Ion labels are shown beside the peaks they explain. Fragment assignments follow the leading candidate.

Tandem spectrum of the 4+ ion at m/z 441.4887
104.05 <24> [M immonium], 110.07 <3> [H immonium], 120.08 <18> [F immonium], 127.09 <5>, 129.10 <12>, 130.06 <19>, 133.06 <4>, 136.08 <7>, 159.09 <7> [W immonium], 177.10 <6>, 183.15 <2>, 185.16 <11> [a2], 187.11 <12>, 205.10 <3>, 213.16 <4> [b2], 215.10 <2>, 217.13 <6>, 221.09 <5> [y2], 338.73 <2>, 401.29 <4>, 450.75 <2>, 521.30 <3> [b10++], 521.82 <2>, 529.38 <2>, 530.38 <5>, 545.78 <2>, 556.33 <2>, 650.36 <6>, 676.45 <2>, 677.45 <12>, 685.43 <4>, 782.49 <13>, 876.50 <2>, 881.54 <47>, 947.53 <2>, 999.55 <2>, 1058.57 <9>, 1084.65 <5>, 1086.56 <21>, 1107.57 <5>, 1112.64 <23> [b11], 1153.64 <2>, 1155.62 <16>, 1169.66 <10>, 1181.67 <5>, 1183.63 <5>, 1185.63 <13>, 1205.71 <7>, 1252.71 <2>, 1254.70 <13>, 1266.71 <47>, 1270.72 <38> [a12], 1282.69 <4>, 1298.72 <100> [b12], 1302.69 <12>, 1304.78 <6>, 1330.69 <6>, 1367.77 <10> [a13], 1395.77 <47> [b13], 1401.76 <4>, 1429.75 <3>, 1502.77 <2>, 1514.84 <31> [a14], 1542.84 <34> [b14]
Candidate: IVGGRPARPHAWPFMA, 90%
PTMs: none | Formula: C82H123N25O17S | Theoretical neutral mass: 1761.9249 Da | Mass error: +0.4 ppm | Intensity explained: 48% | Backbone bonds with an ion: 6 of 15 | Order not fixed by the main ion series: I1-V2, G3-H10, M15-A16

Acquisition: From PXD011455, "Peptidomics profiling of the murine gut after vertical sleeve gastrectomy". The sample originates from Mus musculus. The study asks whether raised plasma GLP-1 and PYY after bariatric surgery come from changes in gut hormone production. Peptides were profiled in stomach, intestinal regions and pancreas of mice after vertical sleeve gastrectomy or sham surgery. Recorded for this sample: extract: 80% acetonitrile supernatant, HLB solid phase extraction, reduced and alkylated peptides. The peptides were measured without protease digestion. Run on Q Exactive.